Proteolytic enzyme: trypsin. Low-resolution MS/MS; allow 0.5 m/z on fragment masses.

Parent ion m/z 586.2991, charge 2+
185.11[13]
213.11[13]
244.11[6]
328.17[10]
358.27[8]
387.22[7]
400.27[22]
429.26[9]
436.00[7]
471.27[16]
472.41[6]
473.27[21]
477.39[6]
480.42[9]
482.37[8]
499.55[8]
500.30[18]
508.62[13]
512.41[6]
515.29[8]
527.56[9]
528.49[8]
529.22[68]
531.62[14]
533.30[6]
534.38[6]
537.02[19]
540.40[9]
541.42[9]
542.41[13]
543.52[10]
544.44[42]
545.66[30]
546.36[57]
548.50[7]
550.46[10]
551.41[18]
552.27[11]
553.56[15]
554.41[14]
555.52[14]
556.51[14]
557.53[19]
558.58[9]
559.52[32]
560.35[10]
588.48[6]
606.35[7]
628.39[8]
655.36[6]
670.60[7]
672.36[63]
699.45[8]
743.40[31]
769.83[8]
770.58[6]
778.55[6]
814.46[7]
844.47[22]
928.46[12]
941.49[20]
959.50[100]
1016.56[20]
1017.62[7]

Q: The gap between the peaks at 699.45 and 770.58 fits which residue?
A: The residue matching the gap of 71.13 is alanine (A), residue mass 71.04.

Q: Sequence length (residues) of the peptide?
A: 13 amino acid residues.

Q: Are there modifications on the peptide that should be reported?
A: No modification to report.

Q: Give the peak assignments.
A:
473.27 y(4)
544.44 y(5) +A
672.36 y(7) +GA
743.40 y(8) +A
814.46 y(9) +A
928.46 y(10) +N
244.11 b(3) +GDA
358.27 b(4) +N
429.26 b(5) +A
500.30 b(6) +A
628.39 b(8) +GA
699.45 b(9) +A
770.58 b(10) +A
655.36 y(7)-NH3
482.37 b(6)-H2O

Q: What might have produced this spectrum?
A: GDANAAGAAAARR - 99%